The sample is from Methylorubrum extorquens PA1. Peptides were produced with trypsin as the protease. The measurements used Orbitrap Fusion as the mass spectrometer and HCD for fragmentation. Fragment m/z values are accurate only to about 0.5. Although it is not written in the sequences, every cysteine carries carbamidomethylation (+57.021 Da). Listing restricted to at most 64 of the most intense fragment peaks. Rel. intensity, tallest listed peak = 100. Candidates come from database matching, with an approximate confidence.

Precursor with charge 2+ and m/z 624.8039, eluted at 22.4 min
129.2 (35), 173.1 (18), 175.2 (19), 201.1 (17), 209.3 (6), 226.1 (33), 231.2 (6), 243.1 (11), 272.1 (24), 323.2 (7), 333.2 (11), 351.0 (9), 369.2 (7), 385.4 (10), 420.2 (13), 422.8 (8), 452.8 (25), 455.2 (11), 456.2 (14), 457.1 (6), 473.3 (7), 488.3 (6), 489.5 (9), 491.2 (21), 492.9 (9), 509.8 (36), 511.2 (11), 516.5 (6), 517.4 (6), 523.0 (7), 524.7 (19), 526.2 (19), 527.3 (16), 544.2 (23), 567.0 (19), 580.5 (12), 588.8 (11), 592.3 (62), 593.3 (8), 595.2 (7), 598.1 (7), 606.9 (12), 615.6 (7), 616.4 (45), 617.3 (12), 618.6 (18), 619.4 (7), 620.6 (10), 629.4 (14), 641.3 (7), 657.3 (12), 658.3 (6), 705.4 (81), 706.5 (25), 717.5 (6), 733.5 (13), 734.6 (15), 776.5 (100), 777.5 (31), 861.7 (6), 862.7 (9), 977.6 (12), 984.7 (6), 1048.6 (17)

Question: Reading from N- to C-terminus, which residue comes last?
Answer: Arginine, i.e. R.

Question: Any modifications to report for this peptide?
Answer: Nope.

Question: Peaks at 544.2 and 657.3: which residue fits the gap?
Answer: For a gap of 113.1, the match is leucine or isoleucine (L/I), with residue mass 113.1.

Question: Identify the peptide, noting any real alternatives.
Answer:
* DDNKALTANMR, firm

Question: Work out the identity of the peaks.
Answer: 776.5 [y7+], 705.4 [y6+], 592.3 [y5+], 509.8 [y9++], 777.5 [y7+ isotope], 706.5 [y6+ isotope], 452.8 [y8++], 544.2 [b5+], 491.2 [y4+], 175.2 [y1+], 526.2 [b5-H2O+], 456.2 [b4-NH3+], 420.2 [y3+], 657.3 [b6+], 455.2 [b4-H2O+], 593.3 [y5+ isotope], 231.2 [b2+], 658.3 [b6+ isotope], 457.1 [b4-NH3+ isotope]

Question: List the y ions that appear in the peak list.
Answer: y1, y3, y4, y5, y6, y7, y8 and y9.

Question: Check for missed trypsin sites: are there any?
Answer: 1, on the C-terminal side of K4.

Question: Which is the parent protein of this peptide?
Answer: DNA starvation/stationary phase protection protein (KEC54_27210, A0A1P8QMF8), residues 121 to 131.